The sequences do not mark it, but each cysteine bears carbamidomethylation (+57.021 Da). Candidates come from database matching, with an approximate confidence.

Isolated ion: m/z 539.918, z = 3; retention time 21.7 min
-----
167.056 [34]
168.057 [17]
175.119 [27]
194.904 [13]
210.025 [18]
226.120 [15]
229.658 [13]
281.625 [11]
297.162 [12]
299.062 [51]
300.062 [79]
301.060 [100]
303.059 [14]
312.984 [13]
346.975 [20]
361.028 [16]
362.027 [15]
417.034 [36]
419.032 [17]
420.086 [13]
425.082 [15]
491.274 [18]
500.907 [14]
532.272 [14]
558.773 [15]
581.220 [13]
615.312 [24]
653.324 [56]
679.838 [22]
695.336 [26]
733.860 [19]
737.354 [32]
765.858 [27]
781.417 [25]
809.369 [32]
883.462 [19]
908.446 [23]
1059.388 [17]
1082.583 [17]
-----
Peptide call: SGDEM[+15.9949]TSLKDYVTR
Assignment confidence: 0.99
Next best: none
Modifications: oxidation on M5 | Monoisotopic mass: 1616.7352 Da | Share of listed intensity explained: 31% | Neutral mass: 1616.732 Da | Order not fixed by the main ion series: S7-L8, D10-T13
What each peak is: 175.119 (y(1)), 491.274 (y(8)++), 615.312 (y(10)++), 653.324 (y(5)), 679.838 (y(11)++), 733.860 (y(13)-CH4SO++), 737.354 (y(12)++), 765.858 (y(13)++), 781.417 (y(6)), 809.369 (precursor++), 1082.583 (y(9))

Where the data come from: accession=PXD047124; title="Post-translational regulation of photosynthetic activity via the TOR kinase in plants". Source species: Nicotiana benthamiana. Conditions of this sample: material: leaf; treatment: biotin labelling; extract: streptavidin enrichment of biotinylated proteins. Digestion enzyme: trypsin. Acquisition: HCD on Q Exactive.